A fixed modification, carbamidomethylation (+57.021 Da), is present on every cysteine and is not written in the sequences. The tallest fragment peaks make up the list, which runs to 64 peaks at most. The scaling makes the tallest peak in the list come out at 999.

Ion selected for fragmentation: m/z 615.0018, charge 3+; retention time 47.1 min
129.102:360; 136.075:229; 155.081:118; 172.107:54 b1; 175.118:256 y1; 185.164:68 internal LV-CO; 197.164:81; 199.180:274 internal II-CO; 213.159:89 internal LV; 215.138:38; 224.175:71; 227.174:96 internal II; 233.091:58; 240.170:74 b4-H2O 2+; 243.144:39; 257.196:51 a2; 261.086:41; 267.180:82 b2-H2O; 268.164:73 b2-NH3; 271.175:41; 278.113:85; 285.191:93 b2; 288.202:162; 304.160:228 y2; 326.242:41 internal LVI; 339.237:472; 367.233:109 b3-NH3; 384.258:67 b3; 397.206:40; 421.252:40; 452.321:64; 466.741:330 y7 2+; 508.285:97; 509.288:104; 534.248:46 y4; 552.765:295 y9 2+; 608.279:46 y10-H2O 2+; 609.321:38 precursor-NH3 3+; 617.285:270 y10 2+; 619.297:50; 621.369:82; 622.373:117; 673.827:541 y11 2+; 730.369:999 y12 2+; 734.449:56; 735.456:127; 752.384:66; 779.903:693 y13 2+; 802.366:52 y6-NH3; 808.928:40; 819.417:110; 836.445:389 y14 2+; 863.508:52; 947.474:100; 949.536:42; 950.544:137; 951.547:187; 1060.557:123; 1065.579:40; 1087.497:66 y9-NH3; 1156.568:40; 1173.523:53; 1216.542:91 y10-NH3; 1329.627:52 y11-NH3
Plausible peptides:
1. [Carbamyl]-KLVIIEGDLERTEER (prob. 99%)
Modified residues: carbamylation on the N-terminus
Theoretical neutral mass: 1841.9847 Da
Precursor mass error: -0.6 ppm
Share of listed intensity explained: 61%
Protein match: Tropomyosin alpha-3 chain (TPM3, P06753)
Species: Homo sapiens
Observed mass: 1841.984 Da

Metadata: The sample derives from Homo sapiens. Recorded for this sample: clinical group: histologically normal; time: fetal; material: testis; extract: basic reversed-phase peptide fractionation; method: basic reversed-phase fractionation, LTQ Orbitrap Elite; fraction: 17. Enzyme used for proteolysis: trypsin. Frag. method: HCD.